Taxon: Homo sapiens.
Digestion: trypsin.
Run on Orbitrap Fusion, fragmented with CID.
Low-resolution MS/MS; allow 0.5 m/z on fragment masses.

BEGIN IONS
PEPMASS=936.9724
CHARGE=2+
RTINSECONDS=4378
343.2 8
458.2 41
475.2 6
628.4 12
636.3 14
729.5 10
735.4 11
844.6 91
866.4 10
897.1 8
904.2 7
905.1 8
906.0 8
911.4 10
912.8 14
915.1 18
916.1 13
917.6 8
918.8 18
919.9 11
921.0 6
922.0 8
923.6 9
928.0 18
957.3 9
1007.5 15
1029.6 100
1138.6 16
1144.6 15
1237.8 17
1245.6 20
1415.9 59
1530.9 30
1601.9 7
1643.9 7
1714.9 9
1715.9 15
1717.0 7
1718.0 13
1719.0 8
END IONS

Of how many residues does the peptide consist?
Peptide length = 14 residues.

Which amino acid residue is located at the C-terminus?
Arginine, symbol R.

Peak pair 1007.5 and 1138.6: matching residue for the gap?
The gap amounts to 131.1; the matching residue is methionine (M) at residue mass 131.0.

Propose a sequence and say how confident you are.
- (+229.16)-IDK(+42.01)TDYMVGSYGPR [99%]

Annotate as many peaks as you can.
mz,ion
1029.6,y9
844.6,b5
1415.9,y12
458.2,b2
1530.9,y13
1245.6,y11
928.0,prec-H2O^2
1237.8,b8
1138.6,b7
1144.6,y10
1007.5,b6
636.3,y6
628.4,b3
735.4,y7
729.5,b4
866.4,y8
343.2,b1
1601.9,b12
475.2,y4-NH3

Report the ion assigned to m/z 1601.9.
Ion b12 is the peak at m/z 1601.9: the first 12 residues (IDKTDYMVGSYG), charge 1+.

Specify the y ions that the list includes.
y6, y7, y8, y9, y10, y11, y12 and y13.

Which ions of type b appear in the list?
b1, b2, b3, b4, b5, b6, b7, b8 and b12.